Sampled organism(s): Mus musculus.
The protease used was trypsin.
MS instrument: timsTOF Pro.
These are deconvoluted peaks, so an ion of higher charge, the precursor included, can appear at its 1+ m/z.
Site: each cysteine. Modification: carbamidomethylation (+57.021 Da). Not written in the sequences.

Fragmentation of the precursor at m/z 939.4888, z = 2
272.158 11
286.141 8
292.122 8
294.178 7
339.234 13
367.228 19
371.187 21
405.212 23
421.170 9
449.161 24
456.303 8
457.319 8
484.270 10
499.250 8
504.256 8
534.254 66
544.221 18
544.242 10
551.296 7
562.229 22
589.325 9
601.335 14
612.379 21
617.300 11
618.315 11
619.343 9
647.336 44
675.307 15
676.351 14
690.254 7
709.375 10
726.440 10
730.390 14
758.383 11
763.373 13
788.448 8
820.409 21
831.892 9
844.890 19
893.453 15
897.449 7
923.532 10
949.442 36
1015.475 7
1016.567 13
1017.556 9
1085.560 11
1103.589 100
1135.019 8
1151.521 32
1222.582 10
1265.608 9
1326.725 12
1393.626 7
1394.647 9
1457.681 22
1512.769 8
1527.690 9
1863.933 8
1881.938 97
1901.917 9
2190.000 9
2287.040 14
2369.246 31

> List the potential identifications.
LYQELQPLYLNLHAY
Assignment confidence: near certain, 99%

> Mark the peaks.
  405.21 b3
  421.17 internal YQE
  499.25 internal QELQ
  534.25 b4
  601.34 internal PLYLN
  617.30 y5
  619.34 a5
  647.34 b5
  730.39 y6
  758.38 b6-NH3
  893.45 y7
  1103.59 y9

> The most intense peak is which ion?
At m/z 1103.589: y9, corresponding to the last 9 residues (PLYLNLHAY), charge 1+.

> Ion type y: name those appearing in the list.
y5, y6, y7 and y9.

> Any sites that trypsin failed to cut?
The peptide contains none.

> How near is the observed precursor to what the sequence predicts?
theoretical_mz=939.4934; error=-4.9 ppm.